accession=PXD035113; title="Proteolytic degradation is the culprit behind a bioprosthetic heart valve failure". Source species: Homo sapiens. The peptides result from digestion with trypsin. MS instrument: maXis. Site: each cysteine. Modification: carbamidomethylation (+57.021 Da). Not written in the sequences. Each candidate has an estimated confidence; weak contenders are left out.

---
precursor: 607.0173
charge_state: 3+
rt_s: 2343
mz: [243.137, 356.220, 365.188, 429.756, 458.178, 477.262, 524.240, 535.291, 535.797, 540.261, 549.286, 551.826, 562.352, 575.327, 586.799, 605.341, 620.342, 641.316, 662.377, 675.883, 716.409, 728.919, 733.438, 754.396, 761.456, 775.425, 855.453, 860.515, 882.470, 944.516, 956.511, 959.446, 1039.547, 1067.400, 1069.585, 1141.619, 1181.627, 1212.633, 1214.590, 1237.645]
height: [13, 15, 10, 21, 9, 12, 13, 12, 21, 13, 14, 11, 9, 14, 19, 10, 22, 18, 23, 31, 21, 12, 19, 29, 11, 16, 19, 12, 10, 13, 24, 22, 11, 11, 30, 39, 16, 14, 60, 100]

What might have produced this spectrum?
ILELLPALTTLTNHNR
Probability: 0.99

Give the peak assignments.
b_3 356.220
y_9++ 535.291
y_4 540.261
y_5 641.316
y_12++ 675.883
y_6 754.396
y_7 855.453
y_8 956.511
y_9 1069.585
y_11 1237.645

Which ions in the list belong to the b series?
b3.